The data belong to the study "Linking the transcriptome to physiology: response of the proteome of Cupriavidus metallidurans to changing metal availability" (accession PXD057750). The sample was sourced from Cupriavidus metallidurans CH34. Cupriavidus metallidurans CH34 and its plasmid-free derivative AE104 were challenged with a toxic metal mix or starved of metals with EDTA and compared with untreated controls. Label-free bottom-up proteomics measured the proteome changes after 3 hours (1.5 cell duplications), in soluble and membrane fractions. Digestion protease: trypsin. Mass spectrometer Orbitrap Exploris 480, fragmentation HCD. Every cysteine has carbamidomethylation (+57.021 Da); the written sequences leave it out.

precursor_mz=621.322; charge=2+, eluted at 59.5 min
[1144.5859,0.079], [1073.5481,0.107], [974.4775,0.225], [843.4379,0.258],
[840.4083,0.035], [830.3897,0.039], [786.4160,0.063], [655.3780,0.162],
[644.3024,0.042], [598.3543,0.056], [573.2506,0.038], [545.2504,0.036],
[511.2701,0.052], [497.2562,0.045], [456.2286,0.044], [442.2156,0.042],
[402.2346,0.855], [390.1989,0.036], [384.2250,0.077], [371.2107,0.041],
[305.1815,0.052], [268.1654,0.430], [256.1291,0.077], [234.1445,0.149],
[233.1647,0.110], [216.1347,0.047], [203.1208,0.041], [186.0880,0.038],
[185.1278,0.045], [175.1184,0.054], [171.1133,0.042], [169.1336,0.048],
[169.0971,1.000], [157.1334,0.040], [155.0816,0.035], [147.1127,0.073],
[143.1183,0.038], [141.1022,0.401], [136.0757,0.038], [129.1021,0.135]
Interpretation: PAVMGMGPVPASK 0.99
Chemical formula: C54H92N14O15S2
Intensity explained: 85%
Bond coverage: 11 of 12
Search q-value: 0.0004
Organism: Cupriavidus metallidurans
Measured neutral mass: 1240.629 Da
Termini: one end was not made by the enzyme
Explained peaks:
ion	m/z
b2	169.0971
y4	402.2346
b3	268.1654
a2	141.1022
y9	843.4379
y10	974.4775
y7	655.3780
y2	234.1445
y1-H2O	129.1021
y11	1073.5481
y12	1144.5859
internal PAS	256.1291
y4-H2O	384.2250
y1	147.1127
y8	786.4160
y6	598.3543
y3	305.1815
y2-H2O	216.1347
b5	456.2286
internal AV	171.1133
internal AV-CO	143.1183
internal GP	155.0816
b9	840.4083